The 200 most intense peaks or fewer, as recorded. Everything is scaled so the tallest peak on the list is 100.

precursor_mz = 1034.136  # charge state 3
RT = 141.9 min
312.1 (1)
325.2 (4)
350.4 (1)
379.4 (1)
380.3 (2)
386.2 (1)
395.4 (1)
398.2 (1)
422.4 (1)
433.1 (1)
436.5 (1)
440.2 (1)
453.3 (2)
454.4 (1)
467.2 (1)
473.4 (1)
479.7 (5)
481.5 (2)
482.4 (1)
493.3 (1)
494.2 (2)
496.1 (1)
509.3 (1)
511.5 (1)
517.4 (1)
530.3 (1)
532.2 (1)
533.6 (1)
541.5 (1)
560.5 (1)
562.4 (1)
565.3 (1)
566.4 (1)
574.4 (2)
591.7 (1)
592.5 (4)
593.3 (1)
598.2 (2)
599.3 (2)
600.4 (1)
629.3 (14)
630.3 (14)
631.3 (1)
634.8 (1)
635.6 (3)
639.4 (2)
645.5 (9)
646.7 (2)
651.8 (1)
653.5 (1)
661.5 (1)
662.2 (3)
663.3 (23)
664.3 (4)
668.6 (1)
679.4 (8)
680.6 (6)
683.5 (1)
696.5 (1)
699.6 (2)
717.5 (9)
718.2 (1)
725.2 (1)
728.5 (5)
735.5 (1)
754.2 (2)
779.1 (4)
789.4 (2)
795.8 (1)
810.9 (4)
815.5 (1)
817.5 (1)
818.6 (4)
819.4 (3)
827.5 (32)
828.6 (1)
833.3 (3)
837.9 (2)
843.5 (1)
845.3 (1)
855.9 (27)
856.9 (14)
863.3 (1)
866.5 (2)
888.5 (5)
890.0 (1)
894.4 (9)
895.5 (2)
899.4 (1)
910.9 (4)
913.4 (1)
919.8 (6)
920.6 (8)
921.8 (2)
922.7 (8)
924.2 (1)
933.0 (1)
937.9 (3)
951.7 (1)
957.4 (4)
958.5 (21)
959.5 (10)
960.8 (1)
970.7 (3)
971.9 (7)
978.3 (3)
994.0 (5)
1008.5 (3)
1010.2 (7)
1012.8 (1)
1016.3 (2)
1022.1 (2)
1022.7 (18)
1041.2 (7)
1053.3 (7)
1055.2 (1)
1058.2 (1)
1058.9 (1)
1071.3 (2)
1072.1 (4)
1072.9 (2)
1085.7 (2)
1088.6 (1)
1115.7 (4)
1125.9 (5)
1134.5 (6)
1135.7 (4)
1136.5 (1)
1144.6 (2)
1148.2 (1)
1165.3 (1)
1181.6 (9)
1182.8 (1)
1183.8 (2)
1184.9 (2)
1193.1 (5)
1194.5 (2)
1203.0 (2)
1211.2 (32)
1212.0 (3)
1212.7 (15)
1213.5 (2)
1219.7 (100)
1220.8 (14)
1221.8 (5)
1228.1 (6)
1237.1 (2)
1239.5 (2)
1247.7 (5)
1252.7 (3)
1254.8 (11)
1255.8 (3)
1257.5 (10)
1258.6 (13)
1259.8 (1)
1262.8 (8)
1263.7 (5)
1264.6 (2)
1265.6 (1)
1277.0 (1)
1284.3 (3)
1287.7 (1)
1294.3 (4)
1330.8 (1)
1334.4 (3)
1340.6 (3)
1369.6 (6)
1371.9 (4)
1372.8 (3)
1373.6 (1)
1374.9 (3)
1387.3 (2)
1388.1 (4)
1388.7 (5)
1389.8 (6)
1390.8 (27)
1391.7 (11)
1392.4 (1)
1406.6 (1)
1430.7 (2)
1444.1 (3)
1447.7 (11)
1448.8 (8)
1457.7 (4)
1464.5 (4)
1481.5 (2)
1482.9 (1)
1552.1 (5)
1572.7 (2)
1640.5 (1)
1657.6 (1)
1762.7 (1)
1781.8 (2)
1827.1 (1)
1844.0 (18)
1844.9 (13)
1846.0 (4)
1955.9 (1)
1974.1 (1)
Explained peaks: y7 (717.5), y10 (958.5), y13 (1257.5), y13^2+ (629.3), y16^2+ (779.1), y17^2+ (827.5), y18^2+ (855.9), y19^2+ (919.8), y21^2+ (1022.1), y23^2+ (1134.5), y25^2+ (1219.7), y26^2+ (1254.8), y29^2+ (1388.7), b4 (325.2), b7 (592.5), b8 (663.3), b13 (1115.7), b14 (1262.8), b15 (1390.8), b16 (1447.7), b20 (1844.0), b23^2+ (1072.1), y14-NH3 (1369.6), b8-H2O (645.5), b8 M+1 (664.3), y10 M+1 (959.5), b14 M+1 (1263.7), b15 M+1 (1391.7), b16 M+1 (1448.8), b20 M+1 (1844.9)
Proposed sequence: GLPGPP(ox)GAP(ox)GPQGFQGPP(ox)GEP(ox)GEP(ox)GASGPM(ox)GPR (0.15); else GLPGPP(ox)GAP(ox)GPQGFQGPP(ox)GEP(ox)GEP(ox)GASGP(ox)MGPR (0.10); else GLPGPP(ox)GAP(ox)GPQGFQGPP(ox)GEP(ox)GEP(ox)GASGPMGP(ox)R (0.10); else something unlisted (0.65)

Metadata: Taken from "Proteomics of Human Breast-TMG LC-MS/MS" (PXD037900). Experimental condition: organism: Homo sapiens; material: decellularized breast tissue extracellular matrix; method: nanoLC-MS/MS, LTQ-Orbitrap Elite. Enzyme used for proteolysis: trypsin. Fragmentation by CID. Fragment masses are of low resolution, good to about 0.5 m/z.